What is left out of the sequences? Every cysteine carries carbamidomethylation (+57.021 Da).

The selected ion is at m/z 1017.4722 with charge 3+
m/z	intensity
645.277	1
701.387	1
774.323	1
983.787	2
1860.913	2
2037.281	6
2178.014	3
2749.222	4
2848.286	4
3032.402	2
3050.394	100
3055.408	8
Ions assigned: 1860.913 y(19), 2178.014 y(22), 2749.222 y(29), 2848.286 y(30), 983.787 y(31)+++, 645.277 b(8), 774.323 b(9), 3050.394 parent
Ranked matches:
- TTVGDGGGEVSDDPFGGGGESSSGLKPMPSIR, low
Precursor neutral mass: 3049.395 Da

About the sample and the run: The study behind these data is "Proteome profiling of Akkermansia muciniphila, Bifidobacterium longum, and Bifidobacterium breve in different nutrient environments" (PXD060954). The sample material stems from Akkermansia muciniphila ATCC BAA-835. The study asks how glycans shape growth and protein expression of Akkermansia muciniphila, Bifidobacterium breve and Bifidobacterium longum in monoculture and pairwise co-culture. Cultures were grown anaerobically for 24 h in BHI base medium alone or with glucose + N-acetylglucosamine, mucin or arabinoxylan, with three biological replicates each, and analysed by label-free proteomics. Sample conditions: strain: ATCC BAA-835; treatment: monoculture; medium: BHI base medium; material: cell pellet; time: 24 h. Proteins were cut into peptides with trypsin. MS used: timsTOF Pro.